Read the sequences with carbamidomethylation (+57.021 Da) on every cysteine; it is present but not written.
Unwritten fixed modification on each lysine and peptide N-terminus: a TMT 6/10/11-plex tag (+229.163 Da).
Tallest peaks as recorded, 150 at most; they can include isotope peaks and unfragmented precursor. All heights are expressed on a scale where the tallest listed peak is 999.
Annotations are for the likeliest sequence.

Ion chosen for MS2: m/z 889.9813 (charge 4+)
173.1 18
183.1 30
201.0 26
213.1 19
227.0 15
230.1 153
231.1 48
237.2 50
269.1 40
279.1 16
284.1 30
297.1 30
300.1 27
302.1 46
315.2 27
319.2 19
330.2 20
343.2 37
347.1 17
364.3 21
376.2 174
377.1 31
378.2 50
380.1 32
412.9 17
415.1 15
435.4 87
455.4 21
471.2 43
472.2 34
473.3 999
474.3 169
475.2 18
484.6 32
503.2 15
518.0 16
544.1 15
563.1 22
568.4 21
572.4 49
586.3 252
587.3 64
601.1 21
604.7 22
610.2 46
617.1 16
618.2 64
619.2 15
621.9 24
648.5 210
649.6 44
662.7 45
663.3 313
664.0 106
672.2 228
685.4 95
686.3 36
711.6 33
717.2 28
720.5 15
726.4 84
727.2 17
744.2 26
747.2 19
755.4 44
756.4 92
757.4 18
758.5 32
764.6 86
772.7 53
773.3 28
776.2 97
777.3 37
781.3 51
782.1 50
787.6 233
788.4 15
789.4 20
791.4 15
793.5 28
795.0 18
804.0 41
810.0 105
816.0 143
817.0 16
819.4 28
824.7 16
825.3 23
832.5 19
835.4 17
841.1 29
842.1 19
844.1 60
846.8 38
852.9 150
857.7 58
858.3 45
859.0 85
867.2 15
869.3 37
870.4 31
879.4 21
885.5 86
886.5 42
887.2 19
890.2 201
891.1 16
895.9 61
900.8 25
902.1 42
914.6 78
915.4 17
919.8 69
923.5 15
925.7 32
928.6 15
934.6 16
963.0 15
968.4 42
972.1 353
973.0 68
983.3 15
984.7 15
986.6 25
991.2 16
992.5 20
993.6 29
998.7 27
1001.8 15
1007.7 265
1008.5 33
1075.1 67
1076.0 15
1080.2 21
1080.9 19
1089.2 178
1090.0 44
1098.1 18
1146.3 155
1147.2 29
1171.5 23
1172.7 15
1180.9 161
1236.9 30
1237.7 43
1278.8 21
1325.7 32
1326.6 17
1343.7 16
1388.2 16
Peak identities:
376.2: y(1)
473.3: y(2)
586.3: y(3)
685.4: y(4)
756.4: y(5)
885.5: y(6)
986.6: y(7)
471.2: b(2)
618.2: b(3)
755.4: b(4)
435.4: b(5)++
1325.7: b(7)
663.3: b(7)++
972.1: b(12)++
648.5: b(12)+++
1007.7: b(13)++
672.2: b(13)+++
1089.2: b(14)++
726.4: b(14)+++
1146.3: b(15)++
764.6: b(15)+++
568.4: y(3)-H2O
1180.9: b(16)-H3PO4++
787.6: b(16)-H3PO4+++
859.0: b(18)-H3PO4+++
315.2: a(1)
377.1: y(1) isotope
474.3: y(2) isotope
587.3: y(3) isotope
619.2: b(3) isotope
686.3: y(4) isotope
757.4: y(5) isotope
886.5: y(6) isotope
1326.6: b(7) isotope
Proposed sequence: IQFHNVKPEYLDAYNS[+79.9663]LTEAVLPK (90%) / IQFHNVKPEYLDAYNSLT[+79.9663]EAVLPK (10%)
PTMs: phosphorylation on S16 | Chemical formula: C153[13C]12H258N34[15N]3O47P | Monoisotopic mass: 3555.8987 Da | Cleavages seen: 16 of 23 | From protein: Protein NipSnap homolog 1 (NIPSNAP1, Q9BPW8) | Protein positions: 74-97 | Taxon: Homo sapiens | Measured neutral mass: 3555.896 Da

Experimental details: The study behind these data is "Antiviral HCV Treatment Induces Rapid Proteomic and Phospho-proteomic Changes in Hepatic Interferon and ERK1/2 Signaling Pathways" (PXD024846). The sample was prepared from Homo sapiens. Recorded for this sample: material: liver biopsy; clinical group: chronic hepatitis C virus infection; treatment: before and after direct-acting antiviral therapy mixed in TMT plex. Analysis was carried out on Orbitrap Fusion. Fragment m/z values are accurate only to about 0.5.